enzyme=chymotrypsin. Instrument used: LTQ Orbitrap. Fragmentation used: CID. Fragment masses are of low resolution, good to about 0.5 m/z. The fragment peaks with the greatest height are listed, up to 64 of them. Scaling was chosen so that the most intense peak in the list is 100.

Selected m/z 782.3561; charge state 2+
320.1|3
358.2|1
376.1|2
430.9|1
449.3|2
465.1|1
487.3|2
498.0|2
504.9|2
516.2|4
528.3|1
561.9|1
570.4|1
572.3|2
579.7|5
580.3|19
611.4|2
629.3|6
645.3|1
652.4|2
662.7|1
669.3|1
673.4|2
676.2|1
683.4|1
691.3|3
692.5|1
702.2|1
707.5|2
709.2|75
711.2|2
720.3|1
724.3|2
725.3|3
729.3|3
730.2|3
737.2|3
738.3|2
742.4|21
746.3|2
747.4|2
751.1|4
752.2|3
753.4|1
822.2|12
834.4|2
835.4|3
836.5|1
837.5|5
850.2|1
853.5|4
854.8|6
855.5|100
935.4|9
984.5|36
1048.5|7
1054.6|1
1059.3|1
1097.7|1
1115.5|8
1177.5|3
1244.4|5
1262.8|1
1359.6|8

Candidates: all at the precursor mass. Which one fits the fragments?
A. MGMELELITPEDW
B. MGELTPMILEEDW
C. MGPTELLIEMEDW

Candidate C: MGPTELLIEMEDW. In terms of matched b and y ions, the counts are 7 for A, 9 for B and 16 for C.

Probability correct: 99%
Annotation: 320.1 [y2], 516.2 [b5], 580.3 [y4], 629.3 [b6], 691.3 [y5-H2O], 692.5 [y5-H2O iso1], 709.2 [y5], 742.4 [b7], 822.2 [y6], 837.5 [b8-H2O], 855.5 [b8], 935.4 [y7], 984.5 [b9], 1048.5 [y8], 1115.5 [b10], 1177.5 [y9], 1359.6 [b12]